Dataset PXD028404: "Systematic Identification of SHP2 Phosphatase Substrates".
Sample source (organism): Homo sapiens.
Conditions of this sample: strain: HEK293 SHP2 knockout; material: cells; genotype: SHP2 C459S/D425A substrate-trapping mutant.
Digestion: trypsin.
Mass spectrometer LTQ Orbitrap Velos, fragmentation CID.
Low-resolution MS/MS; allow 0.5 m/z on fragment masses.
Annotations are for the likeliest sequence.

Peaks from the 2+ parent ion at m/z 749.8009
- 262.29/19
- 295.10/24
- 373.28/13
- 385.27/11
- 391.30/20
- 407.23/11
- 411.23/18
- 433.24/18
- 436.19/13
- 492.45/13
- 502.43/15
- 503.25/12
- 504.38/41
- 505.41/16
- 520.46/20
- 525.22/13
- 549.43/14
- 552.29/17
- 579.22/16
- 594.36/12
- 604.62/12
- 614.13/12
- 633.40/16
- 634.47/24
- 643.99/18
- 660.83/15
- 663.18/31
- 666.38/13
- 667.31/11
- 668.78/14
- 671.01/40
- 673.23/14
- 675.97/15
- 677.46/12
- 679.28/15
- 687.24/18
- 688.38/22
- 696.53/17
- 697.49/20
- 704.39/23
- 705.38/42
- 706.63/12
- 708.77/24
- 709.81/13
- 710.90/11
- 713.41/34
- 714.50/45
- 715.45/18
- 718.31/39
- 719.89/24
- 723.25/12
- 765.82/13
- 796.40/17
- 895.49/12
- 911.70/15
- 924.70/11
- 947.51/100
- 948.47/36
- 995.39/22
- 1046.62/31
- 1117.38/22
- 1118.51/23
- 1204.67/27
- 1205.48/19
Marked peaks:
  262.29 y2 +SR
  391.30 y3 +E
  504.38 y4 +L
  633.40 y5 +E
  704.39 y6 +A
  947.51 y7 +Y[+79.9663]
  1046.62 y8 +V
  1204.67 y10 +SA
  295.10 b2 +M[+15.9949]M[+15.9949]
  552.29 b5 +SAV
  995.39 b8 +Y[+79.9663]AE
  373.28 y3-H2O
  505.41 y4 M+1
  948.47 y7 M+1
  1205.48 y10 M+1
Best hit: M[+15.9949]M[+15.9949]SAVY[+79.9663]AELESR, probability 99%
Mods: oxidation on M1, oxidation on M2 and phosphorylation on Y6
Chemical formula: C58H96N15O25PS2
Calculated monoisotopic mass: 1497.5881 Da
Share of listed intensity explained: 32%
Cleavages seen: 8 of 11
From protein: Delphilin (GRID2IP, A4D2P6)
Residues: 551-562
Order taken from the database: S3-A4, S11-R12